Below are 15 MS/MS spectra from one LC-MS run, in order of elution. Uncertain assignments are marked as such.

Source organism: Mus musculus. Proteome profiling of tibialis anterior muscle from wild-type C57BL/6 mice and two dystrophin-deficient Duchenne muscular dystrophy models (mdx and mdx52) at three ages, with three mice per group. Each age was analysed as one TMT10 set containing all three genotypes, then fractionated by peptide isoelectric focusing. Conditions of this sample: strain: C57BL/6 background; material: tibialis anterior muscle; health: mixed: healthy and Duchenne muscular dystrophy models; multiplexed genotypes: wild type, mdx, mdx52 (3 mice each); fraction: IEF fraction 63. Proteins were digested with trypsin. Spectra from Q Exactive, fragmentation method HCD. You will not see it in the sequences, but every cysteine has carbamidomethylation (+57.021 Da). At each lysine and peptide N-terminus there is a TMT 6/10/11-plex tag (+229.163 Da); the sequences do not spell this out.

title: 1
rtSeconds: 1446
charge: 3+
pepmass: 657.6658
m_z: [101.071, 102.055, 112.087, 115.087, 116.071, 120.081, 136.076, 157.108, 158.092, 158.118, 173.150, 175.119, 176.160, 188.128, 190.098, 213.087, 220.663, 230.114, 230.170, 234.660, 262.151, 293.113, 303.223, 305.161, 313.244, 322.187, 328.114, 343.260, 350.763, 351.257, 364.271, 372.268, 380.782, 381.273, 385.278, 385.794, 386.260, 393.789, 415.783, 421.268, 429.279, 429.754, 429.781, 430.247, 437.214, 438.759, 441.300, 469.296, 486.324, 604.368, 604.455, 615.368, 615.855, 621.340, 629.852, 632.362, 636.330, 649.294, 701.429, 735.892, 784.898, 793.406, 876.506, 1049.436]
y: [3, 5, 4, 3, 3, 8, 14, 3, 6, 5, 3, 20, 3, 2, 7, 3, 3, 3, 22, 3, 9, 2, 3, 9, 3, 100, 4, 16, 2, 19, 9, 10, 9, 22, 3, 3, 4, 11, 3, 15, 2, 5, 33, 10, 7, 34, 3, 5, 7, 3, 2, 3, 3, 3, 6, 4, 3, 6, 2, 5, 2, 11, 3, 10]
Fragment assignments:
y1 +R	175.119
y2 +F	322.187
y3 +D	437.214
y5 +PD	649.294
b2(2+) +KR	372.268
b3(2+) +N[Deamidated]	429.781
y1-H2O	157.108
y1-NH3	158.092
y2-NH3	305.161
y9-CH4SO	1049.436
b3-NH3(2+)	421.268
p-CH4SO(3+)	636.330
int(PDD)	328.114
Imm-E	102.055
Imm-R-NH3	112.087
Imm-F	120.081
tag ion	230.170
Assignment: KRN[Deamidated]GMM[Oxidation]EPDDFR (confidence 60%); or KRN[Deamidated]GM[Oxidation]MEPDDFR (confidence 35%)
Same sequence; the site is what is uncertain.
Protein's organism: Mus musculus

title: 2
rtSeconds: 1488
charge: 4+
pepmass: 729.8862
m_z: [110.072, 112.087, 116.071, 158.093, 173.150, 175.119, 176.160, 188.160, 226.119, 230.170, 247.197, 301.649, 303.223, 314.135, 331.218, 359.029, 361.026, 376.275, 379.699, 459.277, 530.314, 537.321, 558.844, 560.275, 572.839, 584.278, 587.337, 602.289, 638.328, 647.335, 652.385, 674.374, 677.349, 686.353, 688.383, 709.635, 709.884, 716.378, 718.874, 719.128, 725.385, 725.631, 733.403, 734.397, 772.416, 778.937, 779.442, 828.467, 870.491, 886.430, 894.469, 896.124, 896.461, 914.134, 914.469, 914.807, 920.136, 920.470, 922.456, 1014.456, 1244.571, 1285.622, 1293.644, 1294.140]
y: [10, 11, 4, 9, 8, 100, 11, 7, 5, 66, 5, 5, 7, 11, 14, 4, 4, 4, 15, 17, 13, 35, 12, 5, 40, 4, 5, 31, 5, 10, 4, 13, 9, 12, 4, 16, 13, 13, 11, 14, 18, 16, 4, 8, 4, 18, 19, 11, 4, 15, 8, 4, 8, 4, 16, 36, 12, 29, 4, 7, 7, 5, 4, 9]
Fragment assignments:
y1 +R	175.119
y5	602.289
y5(2+)	301.649
y6(2+) +R	379.699
y16(2+)	886.430
b1 +T	331.218
b2 +Q	459.277
b3 +A	530.314
b4 +G	587.337
b5 +E	716.378
b6(2+) +K	537.321
b7(2+) +A	572.839
b11(2+)	778.937
b12(2+) +V	828.467
b22(3+)	914.469
y1-NH3	158.093
y5-H2O	584.278
y9-NH3	1014.456
a1	303.223
a5	688.383
p-NH3(4+)	725.385
int(PQ)	226.119
int(PTD)	314.135
Imm-R-NH3	112.087
tag ion	230.170
p-NH3(4+) isotope	725.631
b11(2+) isotope	779.442
b22(3+) isotope	914.807
Assignment: TQAGEKAPTDVVTQGSERPQSDR picked at isotope +1 (confidence 99%)
Molecular formula: C115[13C]8H205N35[15N]2O44
Protein's organism: Mus musculus
Order taken from the database: P8-V11, T13-E17, P19-D22

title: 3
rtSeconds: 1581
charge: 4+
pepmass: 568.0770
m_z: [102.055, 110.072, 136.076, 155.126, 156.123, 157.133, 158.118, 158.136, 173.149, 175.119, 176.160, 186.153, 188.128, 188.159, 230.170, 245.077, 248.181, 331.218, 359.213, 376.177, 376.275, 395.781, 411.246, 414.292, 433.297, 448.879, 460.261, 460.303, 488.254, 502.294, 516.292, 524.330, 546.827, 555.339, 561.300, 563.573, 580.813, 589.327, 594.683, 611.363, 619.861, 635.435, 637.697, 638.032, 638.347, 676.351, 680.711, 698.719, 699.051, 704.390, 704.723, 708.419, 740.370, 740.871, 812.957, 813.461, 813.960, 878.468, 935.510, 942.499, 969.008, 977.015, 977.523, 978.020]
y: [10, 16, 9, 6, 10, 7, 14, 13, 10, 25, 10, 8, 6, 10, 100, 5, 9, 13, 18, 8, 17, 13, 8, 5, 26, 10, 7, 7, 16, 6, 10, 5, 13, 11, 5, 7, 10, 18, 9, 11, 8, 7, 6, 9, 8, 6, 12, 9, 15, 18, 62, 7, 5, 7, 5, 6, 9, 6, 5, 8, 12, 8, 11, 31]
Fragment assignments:
y1 +K	376.275
y2 +G	433.297
y3(2+) +K	395.781
y4(2+) +E	460.303
y5(2+) +W[Trp->Kynurenin]	555.339
y6(2+) +E	619.861
y9(3+) +GKE	594.683
y10(3+) +E	637.697
b1 +E	359.213
b2 +E	488.254
b5(2+) +GKE	516.292
b6(2+) +E	580.813
b8(2+) +W[Trp->Kynurenin]E	740.370
y5-NH3(2+)	546.827
a1	331.218
a2	460.261
p-H2O(4+)	563.573
Imm-E	102.055
tag ion	230.170
y10(3+) isotope	638.032
b8(2+) isotope	740.871
Assignment: EEGKEEW[Trp->Kynurenin]EKGK (confidence 90%)
Molecular formula: C89[13C]16H169N19[15N]4O31
Protein's organism: Mus musculus
Order taken from the database: G3-E5

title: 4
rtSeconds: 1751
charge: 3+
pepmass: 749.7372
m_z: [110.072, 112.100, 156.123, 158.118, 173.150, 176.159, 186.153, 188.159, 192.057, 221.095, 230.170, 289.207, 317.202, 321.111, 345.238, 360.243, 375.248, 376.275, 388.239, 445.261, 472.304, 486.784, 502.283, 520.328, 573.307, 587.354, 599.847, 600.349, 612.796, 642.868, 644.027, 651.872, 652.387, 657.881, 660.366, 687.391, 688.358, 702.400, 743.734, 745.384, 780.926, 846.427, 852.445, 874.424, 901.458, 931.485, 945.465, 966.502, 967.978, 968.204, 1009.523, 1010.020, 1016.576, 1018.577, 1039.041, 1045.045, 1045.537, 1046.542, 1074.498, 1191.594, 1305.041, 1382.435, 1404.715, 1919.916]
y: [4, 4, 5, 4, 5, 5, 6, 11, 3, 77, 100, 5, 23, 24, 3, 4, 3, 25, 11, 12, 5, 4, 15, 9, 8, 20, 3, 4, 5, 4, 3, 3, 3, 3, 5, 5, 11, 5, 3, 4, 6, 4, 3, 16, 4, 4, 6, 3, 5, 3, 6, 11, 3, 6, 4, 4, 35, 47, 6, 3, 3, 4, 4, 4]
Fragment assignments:
y1 +K	376.275
y5	702.400
y8(2+) +GGK	587.354
y9(2+) +E	651.872
y10(2+) +A	687.391
b1 +S	317.202
b2 +A	388.239
b3 +G	445.261
b4 +G	502.283
b5 +W	688.358
b6 +G	745.384
b7 +E	874.424
b8 +A	945.465
b9 +E	1074.498
y9-H2O(2+)	642.868
a1	289.207
a2	360.243
a5	660.366
a7	846.427
p-H2O(3+)	743.734
int(GGK)	472.304
tag ion	230.170
Assignment: SAGGWGEAEGGKD[Dehydrated]GTAK (confidence 65%); or SAGGWGEAEGGKDGT[Dehydrated]AK (confidence 20%); or anything else (confidence 15%)
Same sequence; the site is what is uncertain.
Protein's organism: Mus musculus

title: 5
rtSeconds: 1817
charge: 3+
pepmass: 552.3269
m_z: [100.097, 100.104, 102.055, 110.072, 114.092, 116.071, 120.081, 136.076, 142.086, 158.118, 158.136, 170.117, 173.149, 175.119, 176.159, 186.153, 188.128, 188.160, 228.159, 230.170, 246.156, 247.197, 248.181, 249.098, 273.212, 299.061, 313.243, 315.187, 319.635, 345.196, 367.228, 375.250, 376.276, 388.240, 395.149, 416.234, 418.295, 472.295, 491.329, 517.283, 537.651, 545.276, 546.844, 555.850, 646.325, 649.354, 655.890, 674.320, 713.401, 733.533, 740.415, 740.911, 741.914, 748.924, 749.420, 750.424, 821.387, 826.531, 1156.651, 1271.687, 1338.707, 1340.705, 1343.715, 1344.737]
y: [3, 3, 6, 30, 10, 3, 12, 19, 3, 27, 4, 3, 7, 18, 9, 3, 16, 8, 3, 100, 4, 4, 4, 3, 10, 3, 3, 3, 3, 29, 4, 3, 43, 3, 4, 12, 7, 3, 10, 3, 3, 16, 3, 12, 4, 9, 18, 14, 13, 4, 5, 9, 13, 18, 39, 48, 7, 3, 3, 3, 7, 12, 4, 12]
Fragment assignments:
y1 +K	376.276
y2 +K	733.533
y4(2+) +FT	491.329
y5(2+) +E	555.850
y7(2+) +AE	655.890
b1 +N[Deamidated]	345.196
b2 +A	416.234
b3 +E	545.276
b4 +E	674.320
b5 +F	821.387
y5-H2O(2+)	546.844
a2	388.240
a3	517.283
a4	646.325
Imm-E	102.055
Imm-F	120.081
tag ion	230.170
Assignment: N[Deamidated]AEEFTKK (confidence 99%)
Molecular formula: C66[13C]12H126N13[15N]3O22
Protein's organism: Mus musculus
Order taken from the database: none

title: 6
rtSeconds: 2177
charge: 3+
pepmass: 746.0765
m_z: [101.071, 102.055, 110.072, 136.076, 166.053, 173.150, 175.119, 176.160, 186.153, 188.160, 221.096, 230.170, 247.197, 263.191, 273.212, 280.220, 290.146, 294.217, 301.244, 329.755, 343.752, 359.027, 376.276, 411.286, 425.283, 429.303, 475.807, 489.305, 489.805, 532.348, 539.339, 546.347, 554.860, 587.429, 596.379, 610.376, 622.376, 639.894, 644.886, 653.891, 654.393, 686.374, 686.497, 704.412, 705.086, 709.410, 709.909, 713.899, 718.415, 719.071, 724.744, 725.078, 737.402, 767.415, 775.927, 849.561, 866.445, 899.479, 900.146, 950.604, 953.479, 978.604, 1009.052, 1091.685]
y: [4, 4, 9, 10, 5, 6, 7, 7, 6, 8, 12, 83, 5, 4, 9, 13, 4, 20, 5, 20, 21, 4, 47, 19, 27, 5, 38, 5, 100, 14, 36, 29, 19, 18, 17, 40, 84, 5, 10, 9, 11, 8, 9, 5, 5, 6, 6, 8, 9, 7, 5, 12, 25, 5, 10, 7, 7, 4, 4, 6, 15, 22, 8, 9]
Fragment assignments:
y1 +K	376.276
y2 +Y	539.339
y3 +M[Oxidation]	686.374
b1 +K	587.429
b1(2+)	294.217
b2 +V	686.497
b2(2+)	343.752
b3 +Y	849.561
b3(2+)	425.283
b4 +E	978.604
b4(2+)	489.805
b5 +L	1091.685
b5(2+)	546.347
b6(2+) +Q	610.376
b7(2+) +S	653.891
b8(2+) +E	718.415
b9(2+) +N[Deamidated]	775.927
y3-CH4SO	622.376
y4-CH4SO	737.402
y5-CH4SO	866.445
y6-CH4SO	953.479
b7-H2O(2+)	644.886
b8-H2O(2+)	709.410
b9-NH3(2+)	767.415
a4	950.604
p-CH4SO(3+)	724.744
Imm-Q	101.071
Imm-E	102.055
Imm-Y	136.076
tag ion	230.170
b7(2+) isotope	654.393
b8-H2O(2+) isotope	709.909
p-CH4SO(3+) isotope	725.078
Assignment: KVYELQSEN[Deamidated]M[Oxidation]YK (confidence 98%)
Molecular formula: C92[13C]12H165N18[15N]3O30S
Protein's organism: Mus musculus
Order taken from the database: none

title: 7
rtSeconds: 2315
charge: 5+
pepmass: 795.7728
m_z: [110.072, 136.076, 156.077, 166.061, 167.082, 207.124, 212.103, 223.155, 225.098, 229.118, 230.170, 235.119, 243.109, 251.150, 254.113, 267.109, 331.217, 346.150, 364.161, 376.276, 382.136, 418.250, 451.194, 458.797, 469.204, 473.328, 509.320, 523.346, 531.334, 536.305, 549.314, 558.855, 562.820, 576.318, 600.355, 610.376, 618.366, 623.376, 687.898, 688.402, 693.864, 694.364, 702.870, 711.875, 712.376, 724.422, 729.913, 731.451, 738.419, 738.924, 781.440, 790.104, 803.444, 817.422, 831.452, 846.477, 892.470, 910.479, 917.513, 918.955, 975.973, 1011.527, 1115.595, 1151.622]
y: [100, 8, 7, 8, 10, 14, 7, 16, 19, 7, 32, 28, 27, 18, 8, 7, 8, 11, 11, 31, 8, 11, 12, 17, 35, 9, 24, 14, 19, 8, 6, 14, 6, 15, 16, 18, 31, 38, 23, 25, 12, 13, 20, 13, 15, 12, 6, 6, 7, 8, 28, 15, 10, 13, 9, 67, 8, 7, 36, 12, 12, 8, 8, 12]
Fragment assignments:
y2 +HS	243.109
y4 +PE	469.204
b1 +T	331.217
b2 +S	418.250
b3 +L	531.334
b4 +S	618.366
b5 +L	731.451
b6 +D	846.477
b7 +A	917.513
b9 +PH	1151.622
b9(2+)	576.318
b12(2+) +PSS	711.875
b14(2+) +PN	817.422
y2-H2O	225.098
y4-H2O	451.194
b4-H2O	600.355
b12-H2O(2+)	702.870
int(PH-CO)	207.124
int(PN)	212.103
int(LH-CO)	223.155
int(LD)	229.118
int(PH)	235.119
int(LH)	251.150
int(EH)	267.109
int(HPE-H2O)	346.150
int(HPE)	364.161
Imm-H	110.072
Imm-Y	136.076
tag ion	230.170
b12(2+) isotope	712.376
Assignment: TSLSLDAPHPSSPNSDNVGQLHIM[Oxidation]DYNETHPEHS picked at isotope +3 (confidence 50%); or TSLSLDAPHPSSPNSDN[Deamidated]VGQLHIM[Oxidation]DYNETHPEHS picked at isotope +2 (confidence 25%); or TSLSLDAPHPSSPN[Deamidated]SDNVGQLHIM[Oxidation]DYNETHPEHS picked at isotope +2 (confidence 5%); or anything else (confidence 20%)
The 1 Da shift has two readings: isotope or deamidation.

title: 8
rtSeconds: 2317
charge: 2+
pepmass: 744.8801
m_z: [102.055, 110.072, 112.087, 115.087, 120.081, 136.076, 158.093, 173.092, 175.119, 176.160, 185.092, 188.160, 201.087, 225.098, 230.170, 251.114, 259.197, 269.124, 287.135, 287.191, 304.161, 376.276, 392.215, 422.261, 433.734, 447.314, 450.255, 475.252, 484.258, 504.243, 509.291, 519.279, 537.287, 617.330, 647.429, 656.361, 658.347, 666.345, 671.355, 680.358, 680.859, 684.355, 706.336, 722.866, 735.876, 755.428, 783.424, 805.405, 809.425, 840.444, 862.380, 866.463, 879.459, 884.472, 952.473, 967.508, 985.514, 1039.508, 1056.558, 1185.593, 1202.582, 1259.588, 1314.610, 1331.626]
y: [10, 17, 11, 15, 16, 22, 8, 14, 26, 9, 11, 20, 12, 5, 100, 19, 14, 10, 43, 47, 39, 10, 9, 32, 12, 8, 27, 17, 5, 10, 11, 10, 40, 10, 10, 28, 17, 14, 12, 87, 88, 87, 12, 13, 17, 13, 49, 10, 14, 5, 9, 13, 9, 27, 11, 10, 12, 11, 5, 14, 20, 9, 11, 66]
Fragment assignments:
y2 +RE	304.161
y4 +AE	504.243
y6 +TT	706.336
y7 +V	805.405
y8 +F	952.473
y9 +S	1039.508
b1 +G	287.191
b2 +Y	450.255
b3 +S	537.287
b4 +F	684.355
b5 +V	783.424
b6 +T	884.472
b7 +T	985.514
b8 +A	1056.558
b9 +E	1185.593
b10(2+) +R	671.355
y2-NH3	287.135
b3-H2O	519.279
b4-H2O	666.345
b6-H2O	866.463
b7-H2O	967.508
a1	259.197
a2	422.261
a3	509.291
a4	656.361
a5	755.428
p-H2O(2+)	735.876
int(TA)	173.092
int(AE)	201.087
Imm-E	102.055
Imm-R-NH3	112.087
Imm-F	120.081
Imm-Y	136.076
tag ion	230.170
Assignment: GYSFVTTAERE (confidence 99%)
Molecular formula: C63[13C]4H102N15[15N]O22
Order taken from the database: none

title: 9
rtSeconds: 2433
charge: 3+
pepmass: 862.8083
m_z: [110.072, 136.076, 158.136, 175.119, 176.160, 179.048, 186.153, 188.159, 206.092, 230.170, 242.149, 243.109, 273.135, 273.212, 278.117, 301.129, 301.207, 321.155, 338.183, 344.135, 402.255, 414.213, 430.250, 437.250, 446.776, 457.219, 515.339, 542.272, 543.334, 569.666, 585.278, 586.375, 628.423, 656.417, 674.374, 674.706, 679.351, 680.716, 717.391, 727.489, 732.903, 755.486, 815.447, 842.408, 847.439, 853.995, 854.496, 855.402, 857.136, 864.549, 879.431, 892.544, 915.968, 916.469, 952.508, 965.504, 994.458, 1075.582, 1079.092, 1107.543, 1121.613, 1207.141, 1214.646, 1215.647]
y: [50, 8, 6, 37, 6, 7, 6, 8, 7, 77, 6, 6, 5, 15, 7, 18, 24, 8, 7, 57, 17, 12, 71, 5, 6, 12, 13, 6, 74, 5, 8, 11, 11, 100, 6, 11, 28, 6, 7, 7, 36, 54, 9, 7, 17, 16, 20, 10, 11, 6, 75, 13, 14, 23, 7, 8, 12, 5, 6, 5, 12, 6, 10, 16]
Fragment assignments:
y1 +R	175.119
y2 +Y	338.183
y3 +V	437.250
y5 +NQ	679.351
y7 +AE	879.431
y8 +D	994.458
y9 +L	1107.543
y10(2+) +K	732.903
y13(2+) +GGD	847.439
y14(2+) +H	915.968
y15(2+) +V	965.504
b1 +A	301.207
b2 +E	430.250
b3 +L	543.334
b4 +L	656.417
b5 +V	755.486
b6 +H	892.544
b6(2+)	446.776
b9 +GGD	1121.613
b12(2+) +KLD	853.995
y2-NH3	321.155
a1	273.212
a2	402.255
a3	515.339
a4	628.423
a5	727.489
a6	864.549
int(NQ)	243.109
int(DKL)	586.375
Imm-H	110.072
Imm-Y	136.076
tag ion	230.170
b12(2+) isotope	854.496
y14(2+) isotope	916.469
Assignment: AELLVHGGDKLDAENQVYR picked at isotope +1 (confidence 99%)
Molecular formula: C108[13C]8H187N29[15N]2O35
Protein's organism: Mus musculus
Order taken from the database: G7-D9, A13-E14, N15-Q16

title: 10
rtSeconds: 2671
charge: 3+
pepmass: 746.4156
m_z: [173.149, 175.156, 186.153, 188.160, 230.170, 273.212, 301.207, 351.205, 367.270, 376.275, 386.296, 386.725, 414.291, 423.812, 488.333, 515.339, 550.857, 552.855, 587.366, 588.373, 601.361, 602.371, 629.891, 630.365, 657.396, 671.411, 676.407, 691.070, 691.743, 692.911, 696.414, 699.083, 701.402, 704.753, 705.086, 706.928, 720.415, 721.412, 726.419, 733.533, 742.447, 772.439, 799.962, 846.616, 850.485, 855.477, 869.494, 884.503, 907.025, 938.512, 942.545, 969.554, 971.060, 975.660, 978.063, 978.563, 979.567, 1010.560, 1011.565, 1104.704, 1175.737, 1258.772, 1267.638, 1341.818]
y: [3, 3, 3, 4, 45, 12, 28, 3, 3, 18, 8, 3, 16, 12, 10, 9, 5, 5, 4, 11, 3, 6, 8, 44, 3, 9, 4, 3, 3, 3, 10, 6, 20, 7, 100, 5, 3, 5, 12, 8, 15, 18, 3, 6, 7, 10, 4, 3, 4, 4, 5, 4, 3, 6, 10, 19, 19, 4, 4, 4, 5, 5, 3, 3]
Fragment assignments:
y1 +K	376.275
y3 +KL	846.616
y3(2+)	423.812
y4 +E	975.660
y4(2+)	488.333
y5 +E	1104.704
y5(2+)	552.855
y6 +A	1175.737
y6(2+)	588.373
y9-H2O(2+)	772.439
tag ion	230.170
Assignment: RECEQEAEEKLK picked at isotope +1 (confidence 55%); or anything else (confidence 45%)

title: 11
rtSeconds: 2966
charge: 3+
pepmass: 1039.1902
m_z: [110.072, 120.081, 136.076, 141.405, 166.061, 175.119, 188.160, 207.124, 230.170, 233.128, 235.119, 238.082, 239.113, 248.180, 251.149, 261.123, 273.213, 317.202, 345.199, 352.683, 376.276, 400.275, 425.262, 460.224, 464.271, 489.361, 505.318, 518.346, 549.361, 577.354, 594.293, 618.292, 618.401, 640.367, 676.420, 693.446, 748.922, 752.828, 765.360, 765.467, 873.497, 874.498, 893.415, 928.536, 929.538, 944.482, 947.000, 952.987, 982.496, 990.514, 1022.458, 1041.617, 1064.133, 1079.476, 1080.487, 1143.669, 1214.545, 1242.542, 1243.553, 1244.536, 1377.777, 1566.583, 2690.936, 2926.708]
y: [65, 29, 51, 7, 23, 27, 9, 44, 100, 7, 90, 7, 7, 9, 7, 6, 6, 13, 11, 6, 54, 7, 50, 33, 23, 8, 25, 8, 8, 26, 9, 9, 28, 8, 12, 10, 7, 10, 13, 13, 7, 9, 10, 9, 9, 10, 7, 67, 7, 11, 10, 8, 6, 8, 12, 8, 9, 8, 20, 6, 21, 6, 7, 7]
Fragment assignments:
y1 +K	376.276
y2 +E	505.318
y3 +L	618.401
y4 +F	765.467
y5 +Y	928.536
y6 +L	1041.617
y8(2+) +HT	640.367
b1 +D	345.199
b2 +D	460.224
b4 +TG	618.292
b5 +F	765.360
b6 +Q	893.415
b7 +E	1022.458
b8 +G	1079.476
b9 +Y	1242.542
y10-NH3(2+)	748.922
a1	317.202
a9	1214.545
Imm-H	110.072
Imm-F	120.081
Imm-Y	136.076
tag ion	230.170
y5 isotope	929.538
b8 isotope	1080.487
b9 isotope	1243.553
Assignment: DDTGFQEGYPYPHPHTLYFLEK picked at isotope +3 (confidence 99%)
Molecular formula: C141[13C]8H208N30[15N]2O41
Protein's organism: Mus musculus
Order taken from the database: T3-G4, P10-P14, H15-T16

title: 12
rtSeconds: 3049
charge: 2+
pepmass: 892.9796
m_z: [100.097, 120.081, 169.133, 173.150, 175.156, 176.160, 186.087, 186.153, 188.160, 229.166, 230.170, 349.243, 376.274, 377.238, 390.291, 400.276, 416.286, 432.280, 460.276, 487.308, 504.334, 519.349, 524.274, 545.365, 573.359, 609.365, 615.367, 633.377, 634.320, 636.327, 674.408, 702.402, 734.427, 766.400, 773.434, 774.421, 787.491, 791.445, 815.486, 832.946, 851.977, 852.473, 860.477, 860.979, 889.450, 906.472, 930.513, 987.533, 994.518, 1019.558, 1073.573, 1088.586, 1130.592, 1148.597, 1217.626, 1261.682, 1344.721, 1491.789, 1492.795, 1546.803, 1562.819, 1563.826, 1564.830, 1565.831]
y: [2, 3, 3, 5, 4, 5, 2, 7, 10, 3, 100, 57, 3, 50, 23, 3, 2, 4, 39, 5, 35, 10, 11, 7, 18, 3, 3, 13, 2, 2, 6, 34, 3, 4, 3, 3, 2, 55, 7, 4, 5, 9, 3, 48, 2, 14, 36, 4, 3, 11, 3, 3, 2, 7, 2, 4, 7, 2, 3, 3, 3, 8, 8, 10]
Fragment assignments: no assignments
Assignment: unassigned

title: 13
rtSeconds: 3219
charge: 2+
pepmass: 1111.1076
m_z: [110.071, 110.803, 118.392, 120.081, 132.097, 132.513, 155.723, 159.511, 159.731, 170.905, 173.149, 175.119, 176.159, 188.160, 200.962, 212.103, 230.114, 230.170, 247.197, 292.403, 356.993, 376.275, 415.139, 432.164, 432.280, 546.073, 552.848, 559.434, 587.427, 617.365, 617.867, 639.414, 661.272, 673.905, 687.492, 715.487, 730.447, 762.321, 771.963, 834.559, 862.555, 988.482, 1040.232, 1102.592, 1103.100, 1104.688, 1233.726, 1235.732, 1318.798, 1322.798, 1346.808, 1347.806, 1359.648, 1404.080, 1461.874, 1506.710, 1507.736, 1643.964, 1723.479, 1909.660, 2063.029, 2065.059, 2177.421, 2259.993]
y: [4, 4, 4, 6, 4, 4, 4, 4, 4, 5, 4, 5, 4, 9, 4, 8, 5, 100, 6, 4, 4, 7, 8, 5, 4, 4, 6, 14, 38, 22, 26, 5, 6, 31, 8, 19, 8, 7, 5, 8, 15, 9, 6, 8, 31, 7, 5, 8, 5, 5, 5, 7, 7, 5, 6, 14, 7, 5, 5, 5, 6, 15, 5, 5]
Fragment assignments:
y1 +R	175.119
y3 +CD[Dehydrated]	432.164
y5 +TQ	661.272
y6 +T	762.321
y8 +LL	988.482
y11 +LEE	1359.648
y12 +F	1506.710
b1 +K	587.427
b2 +Q	715.487
b3 +F	862.555
b5 +LE	1104.688
b6 +E	1233.726
b7 +L	1346.808
b7(2+)	673.905
b8(2+) +L	730.447
y3-NH3	415.139
b9-H2O(2+)	771.963
b10-H2O	1643.964
a1	559.434
a2	687.492
a3	834.559
p-NH3(2+)	1102.592
Imm-F	120.081
tag ion	230.170
b7 isotope	1347.806
Assignment: KQFLEELLTTQCD[Dehydrated]R (confidence 90%)
Molecular formula: C92[13C]8H163N23[15N]2O29S
Order taken from the database: L4-E5, T10-Q11, C12-D13

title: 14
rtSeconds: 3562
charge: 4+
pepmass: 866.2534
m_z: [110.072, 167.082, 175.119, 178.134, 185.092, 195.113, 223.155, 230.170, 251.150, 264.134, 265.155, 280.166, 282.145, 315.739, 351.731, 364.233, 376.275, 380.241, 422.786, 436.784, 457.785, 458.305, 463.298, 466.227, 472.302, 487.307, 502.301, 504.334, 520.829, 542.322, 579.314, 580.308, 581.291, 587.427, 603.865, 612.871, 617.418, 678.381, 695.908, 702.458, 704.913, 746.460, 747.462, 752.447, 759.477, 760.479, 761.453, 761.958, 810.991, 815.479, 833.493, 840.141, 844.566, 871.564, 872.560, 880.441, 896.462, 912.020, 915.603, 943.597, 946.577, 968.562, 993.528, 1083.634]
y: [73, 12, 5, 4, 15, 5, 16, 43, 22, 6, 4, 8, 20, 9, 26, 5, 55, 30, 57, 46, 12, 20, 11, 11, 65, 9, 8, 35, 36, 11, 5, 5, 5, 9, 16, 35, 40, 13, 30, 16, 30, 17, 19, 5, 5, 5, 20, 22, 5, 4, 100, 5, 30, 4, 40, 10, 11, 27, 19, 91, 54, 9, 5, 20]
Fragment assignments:
y1 +K	376.275
y2 +Q	504.334
y3 +I	617.418
y4 +E	746.460
y5 +S	833.493
y6 +I	946.577
y7 +H	1083.634
y7(2+)	542.322
y21(3+)	840.141
b1 +K	587.427
b2 +D	702.458
b2(2+)	351.731
b3 +G	759.477
b3(2+)	380.241
b4 +L	872.560
b4(2+)	436.784
b5 +A	943.597
b5(2+)	472.302
b6(2+) +P	520.829
b8(2+) +PS	612.871
b10(2+) +PS	704.913
b11(2+) +L	761.453
b12(2+) +V	810.991
b14(2+) +SD	912.020
b15(2+) +L	968.562
y2-NH3	487.307
y5-H2O	815.479
b5-H2O(2+)	463.298
b8-H2O(2+)	603.865
b10-H2O(2+)	695.908
b11-H2O(2+)	752.447
a4	844.566
a5	915.603
int(PS-H2O)	167.082
int(PS)	185.092
int(PP)	195.113
int(LH-CO)	223.155
int(LH)	251.150
int(PPS-H2O)	264.134
int(PPS)	282.145
int(LHI)	364.233
int(PPSPS)	466.227
int(PPSPSL)	579.314
Imm-H	110.072
tag ion	230.170
y4 isotope	747.462
b3 isotope	760.479
b11(2+) isotope	761.958
Assignment: KDGLAPPSPSLVSDLLSELHISEIQK picked at isotope +1 (confidence 99%)
Molecular formula: C147[13C]12H265N34[15N]3O47
Protein's organism: Mus musculus
Order taken from the database: P7-S8, P9-S10, S13-D14, L16-L19

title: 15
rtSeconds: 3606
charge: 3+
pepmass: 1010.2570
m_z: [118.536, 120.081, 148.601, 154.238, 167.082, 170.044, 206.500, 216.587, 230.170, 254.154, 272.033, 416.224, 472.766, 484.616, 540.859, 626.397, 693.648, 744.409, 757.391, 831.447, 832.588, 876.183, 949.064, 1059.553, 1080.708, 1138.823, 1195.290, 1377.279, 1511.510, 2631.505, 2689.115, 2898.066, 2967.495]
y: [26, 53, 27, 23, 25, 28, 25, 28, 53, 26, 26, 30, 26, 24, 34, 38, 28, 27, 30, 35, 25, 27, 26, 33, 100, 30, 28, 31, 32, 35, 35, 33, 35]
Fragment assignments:
y5	626.397
y7 +PK	1080.708
y7(2+)	540.859
b5	744.409
b6 +S	831.447
b8 +LD	1059.553
Imm-F	120.081
tag ion	230.170
Assignment: GLTENSLDSLVFESLIPKPILQR picked at isotope +1 (confidence 60%); or anything else (confidence 40%)